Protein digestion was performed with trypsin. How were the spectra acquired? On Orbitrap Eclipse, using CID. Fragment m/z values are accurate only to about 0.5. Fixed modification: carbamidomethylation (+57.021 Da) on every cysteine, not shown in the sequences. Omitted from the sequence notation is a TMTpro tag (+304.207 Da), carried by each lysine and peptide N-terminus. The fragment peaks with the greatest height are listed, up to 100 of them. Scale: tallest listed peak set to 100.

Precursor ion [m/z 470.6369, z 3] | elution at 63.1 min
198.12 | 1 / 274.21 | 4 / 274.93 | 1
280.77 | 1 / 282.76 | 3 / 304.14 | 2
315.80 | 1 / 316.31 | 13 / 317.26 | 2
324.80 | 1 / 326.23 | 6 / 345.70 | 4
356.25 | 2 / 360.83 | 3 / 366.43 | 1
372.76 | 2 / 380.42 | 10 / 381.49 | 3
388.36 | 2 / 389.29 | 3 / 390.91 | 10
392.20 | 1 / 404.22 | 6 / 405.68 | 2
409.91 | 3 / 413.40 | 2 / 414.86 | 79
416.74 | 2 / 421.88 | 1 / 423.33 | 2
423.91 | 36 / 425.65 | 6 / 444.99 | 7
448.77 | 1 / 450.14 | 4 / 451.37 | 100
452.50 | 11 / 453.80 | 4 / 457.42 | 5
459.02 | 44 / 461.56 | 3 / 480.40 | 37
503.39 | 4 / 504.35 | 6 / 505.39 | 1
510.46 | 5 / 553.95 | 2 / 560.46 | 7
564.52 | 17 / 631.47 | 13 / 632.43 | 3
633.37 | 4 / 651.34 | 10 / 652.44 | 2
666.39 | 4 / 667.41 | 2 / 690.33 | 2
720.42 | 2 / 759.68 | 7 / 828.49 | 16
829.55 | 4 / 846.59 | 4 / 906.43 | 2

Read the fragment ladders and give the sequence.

Precursor record: m/z 470.6369 | charge 3+ | neutral mass 1408.889 Da.

y ions in order from the C-terminus, measured from water plus a proton (19.018):
y1 451.37: +432.35 = K(+304.21)
y2 564.52: +113.15 = L/I
y3 651.34: +86.82 = S
Intact peptide (MH+) less the final y ion: 758.56 = unidentified residues

The b ions, taken from the N-terminus, build up from a proton (1.007):
b1 404.22: +403.21 = V with the terminal +304.21
b2 503.39: +99.17 = V
b3 560.46: +57.07 = G
b4 631.47: +71.01 = A
b5 759.68: +128.21 = Q
b6 846.59: +86.91 = S
(MH+ - H2O) less the final b ion: 545.30 = tentatively K(+304.21) + L/I, order unknown

The match is the peptide VVGAQSLK. Its calculated mass is 1408.890 Da. The ladders do not distinguish L from I.

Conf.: secure
Fragment matches: 451.37: y1, 564.52: y2, 651.34: y3, 404.22: b1, 503.39: b2, 560.46: b3, 631.47: b4, 316.31: b4^2, 759.68: b5, 380.42: b5^2, 846.59: b6, 423.91: b6^2, 480.40: b7^2, 828.49: b6-H2O, 414.86: b6-H2O^2, 452.50: y1 13C, 632.43: b4 13C, 652.44: y3 13C